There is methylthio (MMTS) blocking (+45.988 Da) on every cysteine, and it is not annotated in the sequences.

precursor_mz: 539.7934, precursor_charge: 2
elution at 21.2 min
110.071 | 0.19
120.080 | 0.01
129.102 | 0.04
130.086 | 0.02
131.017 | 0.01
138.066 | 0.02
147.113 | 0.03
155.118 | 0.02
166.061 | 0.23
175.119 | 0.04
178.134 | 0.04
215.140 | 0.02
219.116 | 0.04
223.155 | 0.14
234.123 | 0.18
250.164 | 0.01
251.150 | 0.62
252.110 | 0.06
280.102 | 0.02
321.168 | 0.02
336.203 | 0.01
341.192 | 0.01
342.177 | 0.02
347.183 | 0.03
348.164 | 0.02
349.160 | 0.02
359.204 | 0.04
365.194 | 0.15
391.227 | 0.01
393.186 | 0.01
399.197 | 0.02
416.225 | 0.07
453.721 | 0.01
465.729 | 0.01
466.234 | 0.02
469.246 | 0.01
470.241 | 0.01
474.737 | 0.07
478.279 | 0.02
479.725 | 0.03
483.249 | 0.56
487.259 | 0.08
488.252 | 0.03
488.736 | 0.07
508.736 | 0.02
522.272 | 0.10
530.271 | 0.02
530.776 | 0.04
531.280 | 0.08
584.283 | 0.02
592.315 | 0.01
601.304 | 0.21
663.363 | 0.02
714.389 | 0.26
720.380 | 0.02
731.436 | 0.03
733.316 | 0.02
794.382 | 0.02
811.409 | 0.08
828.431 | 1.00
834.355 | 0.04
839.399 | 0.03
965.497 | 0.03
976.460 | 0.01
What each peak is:
ion	m/z
H immonium	110.071
y1	175.119
a2	223.155
b2	251.150
internal HN	252.110
y3-H2O	341.192
y3-NH3	342.177
b3-H2O	347.183
b3-NH3	348.164
y3	359.204
b3	365.194
y4-NH3	399.197
y4	416.225
y5-H2O	469.246
y5-NH3	470.241
y9-NH3++	474.737
b4	478.279
y9++	483.249
y5	487.259
p-NH3++	531.280
y6-NH3	584.283
b5	592.315
y6	601.304
b6	663.363
y7	714.389
b7	720.380
y8-NH3	811.409
y8	828.431
y9	965.497
Match: LHNLNAGPSR
Confidence: very high, 99%
Mass error: +4.0 ppm; Share of listed intensity explained: 75%; Backbone bonds with an ion: 8 of 9; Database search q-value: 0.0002; Protein's organism: Rattus norvegicus; Residues the ladder does not order: P8-S9

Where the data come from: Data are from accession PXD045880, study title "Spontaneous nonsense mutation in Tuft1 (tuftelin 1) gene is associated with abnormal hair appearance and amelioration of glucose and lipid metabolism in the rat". This one is from Rattus norvegicus. Sample conditions: strain: BXH6 recombinant inbred; material: liver; genotype: wild type. The protease used was trypsin. For these measurements the instrument was Orbitrap Exploris 480 and fragmentation was done by HCD.